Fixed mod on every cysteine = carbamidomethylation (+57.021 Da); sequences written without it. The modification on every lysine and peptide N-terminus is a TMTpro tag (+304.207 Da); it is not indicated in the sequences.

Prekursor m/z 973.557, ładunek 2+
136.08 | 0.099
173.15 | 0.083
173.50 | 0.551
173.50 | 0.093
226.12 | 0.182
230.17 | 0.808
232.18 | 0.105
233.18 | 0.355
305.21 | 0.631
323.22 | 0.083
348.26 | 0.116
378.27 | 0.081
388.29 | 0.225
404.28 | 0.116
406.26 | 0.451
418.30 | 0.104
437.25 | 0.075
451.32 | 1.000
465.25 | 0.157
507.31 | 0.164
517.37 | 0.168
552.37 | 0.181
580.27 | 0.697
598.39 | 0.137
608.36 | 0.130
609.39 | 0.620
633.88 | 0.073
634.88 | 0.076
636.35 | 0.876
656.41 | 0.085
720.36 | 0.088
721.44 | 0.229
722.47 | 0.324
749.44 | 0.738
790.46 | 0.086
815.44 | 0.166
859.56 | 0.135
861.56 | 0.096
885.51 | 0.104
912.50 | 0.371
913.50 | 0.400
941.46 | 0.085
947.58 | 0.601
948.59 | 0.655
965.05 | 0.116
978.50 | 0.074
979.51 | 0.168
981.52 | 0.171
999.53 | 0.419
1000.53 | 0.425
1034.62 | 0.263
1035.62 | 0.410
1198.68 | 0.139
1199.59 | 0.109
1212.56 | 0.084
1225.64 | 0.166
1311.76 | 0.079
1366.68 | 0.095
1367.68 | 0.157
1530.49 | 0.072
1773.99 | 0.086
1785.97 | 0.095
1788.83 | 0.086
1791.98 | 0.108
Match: TTELYSPQLGTK (99%)
PTMs: only the fixed ones
Chemical formula: C75[13C]14H146N16[15N]4O27
Calculated monoisotopic mass: 1945.1017 Da
Share of listed intensity explained: 57%
Cleavages seen: 10 of 11
Protein: Phosphodiesterase (Pde8b, A0A8I5ZTX5)
Taxon: Rattus norvegicus
Residues the ladder does not order: P7-Q8
Ions assigned:
immonium Y: 136.08
internal-PQ: 226.12
intact tag: 305.21
a1: 378.27
b1: 406.26
y1: 451.32
b2: 507.31
y2: 552.37
a3: 608.36
y3: 609.39
b3: 636.35
a4: 721.44
y4: 722.47
b4: 749.44
b5: 912.50
b5 isotope: 913.50
y6: 947.58
y6 isotope: 948.59
p-NH3++: 965.05
b6-H2O: 981.52
b6: 999.53
b6 isotope: 1000.53
y7: 1034.62

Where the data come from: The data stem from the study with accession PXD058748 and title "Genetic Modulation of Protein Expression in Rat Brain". The sample was obtained from Rattus norvegicus. Recorded for this sample: material: whole brain. Proteolytic enzyme: trypsin. The peptide ions were fragmented by HCD; the mass spectrometer was Orbitrap Fusion.